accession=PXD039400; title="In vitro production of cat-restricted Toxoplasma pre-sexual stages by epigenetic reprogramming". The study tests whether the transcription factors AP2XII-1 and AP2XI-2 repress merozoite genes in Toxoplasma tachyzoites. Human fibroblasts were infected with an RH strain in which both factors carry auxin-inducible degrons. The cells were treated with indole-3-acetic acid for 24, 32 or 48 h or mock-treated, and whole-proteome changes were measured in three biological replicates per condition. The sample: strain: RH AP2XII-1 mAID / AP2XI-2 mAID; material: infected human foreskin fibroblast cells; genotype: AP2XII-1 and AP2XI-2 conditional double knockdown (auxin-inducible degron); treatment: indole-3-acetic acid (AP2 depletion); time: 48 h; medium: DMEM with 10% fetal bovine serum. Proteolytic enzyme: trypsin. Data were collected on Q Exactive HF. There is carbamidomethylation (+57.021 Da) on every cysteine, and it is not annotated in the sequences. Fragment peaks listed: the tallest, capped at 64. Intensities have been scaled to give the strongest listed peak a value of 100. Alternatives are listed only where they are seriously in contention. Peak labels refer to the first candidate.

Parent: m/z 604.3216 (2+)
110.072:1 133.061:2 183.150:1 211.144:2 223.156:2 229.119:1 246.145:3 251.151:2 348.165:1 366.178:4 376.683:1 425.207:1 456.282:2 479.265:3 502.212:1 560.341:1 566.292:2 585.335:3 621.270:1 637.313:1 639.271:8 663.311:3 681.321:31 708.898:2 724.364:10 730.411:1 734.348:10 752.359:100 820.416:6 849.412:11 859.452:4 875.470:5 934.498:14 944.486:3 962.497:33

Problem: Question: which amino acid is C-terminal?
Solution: Asparagine, N.

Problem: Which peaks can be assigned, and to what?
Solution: 133.06 is y1; 246.15 is y2; 456.28 is y4; 251.15 is b2; 366.18 is b3; 479.27 is b4; 566.29 is b5; 681.32 is b6; 752.36 is b7; 376.68 is b7 2+; 849.41 is b8; 425.21 is b8 2+; 962.50 is b9; 229.12 is y2-NH3; 348.17 is b3-H2O; 663.31 is b6-H2O; 734.35 is b7-H2O; 944.49 is b9-H2O; 223.16 is a2; 724.36 is a7; 934.50 is a9; 183.15 is PL-CO internal; 211.14 is PL internal; 110.07 is immonium H

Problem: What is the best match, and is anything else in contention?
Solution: HIDLSDAPLLN
Est. probability: 99%

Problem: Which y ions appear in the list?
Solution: y1, y2 and y4.

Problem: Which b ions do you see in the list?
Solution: b2, b3, b4, b5, b6, b7, b8 and b9.

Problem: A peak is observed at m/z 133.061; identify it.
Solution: mz=133.061; ion=y1; description=the last residue (N), charge 1+

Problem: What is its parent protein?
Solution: GAP45 (BN1205_064420, A0A0F7V9A2, Toxoplasma gondii), residues 235 to 245.